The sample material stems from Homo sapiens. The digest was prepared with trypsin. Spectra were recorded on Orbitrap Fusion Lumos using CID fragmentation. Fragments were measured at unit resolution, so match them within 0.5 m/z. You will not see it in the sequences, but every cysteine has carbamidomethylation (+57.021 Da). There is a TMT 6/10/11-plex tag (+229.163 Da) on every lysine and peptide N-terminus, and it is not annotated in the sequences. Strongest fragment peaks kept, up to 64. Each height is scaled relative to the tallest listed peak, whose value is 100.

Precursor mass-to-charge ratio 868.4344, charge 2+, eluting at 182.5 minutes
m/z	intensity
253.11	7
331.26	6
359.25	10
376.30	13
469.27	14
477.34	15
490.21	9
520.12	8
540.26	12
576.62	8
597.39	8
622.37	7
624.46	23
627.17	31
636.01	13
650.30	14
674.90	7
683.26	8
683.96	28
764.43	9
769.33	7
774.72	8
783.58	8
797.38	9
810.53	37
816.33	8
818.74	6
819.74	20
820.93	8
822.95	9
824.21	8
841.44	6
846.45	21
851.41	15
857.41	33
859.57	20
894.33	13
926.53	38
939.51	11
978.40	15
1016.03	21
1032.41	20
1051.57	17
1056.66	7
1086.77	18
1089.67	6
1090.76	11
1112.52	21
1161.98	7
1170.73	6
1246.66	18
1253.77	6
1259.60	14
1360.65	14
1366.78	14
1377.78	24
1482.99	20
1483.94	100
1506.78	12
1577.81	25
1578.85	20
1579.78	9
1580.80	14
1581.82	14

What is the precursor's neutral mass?
From (m/z − 1.00728) × 2 we get 1734.854 Da.

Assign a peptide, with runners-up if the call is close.
EMCFEWFTK
Chance of being right: 0.99

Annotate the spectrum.
376.30  y1
477.34  y2
624.46  y3
810.53  y4
939.51  y5
1086.77  y6
1246.66  y7
1377.78  y8
359.25  b1
490.21  b2
650.30  b3
797.38  b4
926.53  b5
1112.52  b6
1259.60  b7
1360.65  b8
331.26  a1
622.37  a3
769.33  a4
859.57  p-18^2+

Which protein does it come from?
Ubiquitin carboxyl-terminal hydrolase 24 (USP24, Q9UPU5), residues 750 to 758.

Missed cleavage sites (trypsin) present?
Missed cleavages: none.

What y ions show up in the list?
y1, y2, y3, y4, y5, y6, y7 and y8.

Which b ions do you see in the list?
b1, b2, b3, b4, b5, b6, b7 and b8.